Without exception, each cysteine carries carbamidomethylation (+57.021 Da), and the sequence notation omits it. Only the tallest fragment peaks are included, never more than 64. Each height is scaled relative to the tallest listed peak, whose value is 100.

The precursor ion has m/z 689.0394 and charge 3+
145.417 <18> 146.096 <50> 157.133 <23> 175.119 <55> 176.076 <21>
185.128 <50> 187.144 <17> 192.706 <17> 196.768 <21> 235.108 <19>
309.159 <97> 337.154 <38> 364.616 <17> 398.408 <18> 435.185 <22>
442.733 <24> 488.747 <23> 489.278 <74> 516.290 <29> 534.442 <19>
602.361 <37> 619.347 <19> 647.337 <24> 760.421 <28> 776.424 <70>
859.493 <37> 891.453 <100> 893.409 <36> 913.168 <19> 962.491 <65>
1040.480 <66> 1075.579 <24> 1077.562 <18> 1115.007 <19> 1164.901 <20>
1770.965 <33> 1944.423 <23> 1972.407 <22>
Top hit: LAAYEVLVMLADSSLSNLR (0.99)
Modifications: none
Elemental formula: C91H153N23O29S
Precursor mass error: +1.9 ppm
Bonds covered: 11 of 18
Order taken from the database: L1-A2, A3-V6, S16-L18
Fragment annotation:
ion	m/z
a2+	157.133
y1+	175.119
b2+	185.128
internal-AY	235.108
internal-AAYE	435.185
y4+	489.278
y5+	602.361
a6+	619.347
b6+	647.337
b7+	760.421
y7+	776.424
b8+	859.493
y8+	891.453
y9+	962.491
y10+	1075.579

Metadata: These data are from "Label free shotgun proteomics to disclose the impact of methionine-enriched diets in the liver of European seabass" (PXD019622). Species: Dicentrarchus labrax. Recorded for this sample: material: liver; time: 85 days of feeding. Peptides were generated by digestion with trypsin. Analysis was carried out on Q Exactive.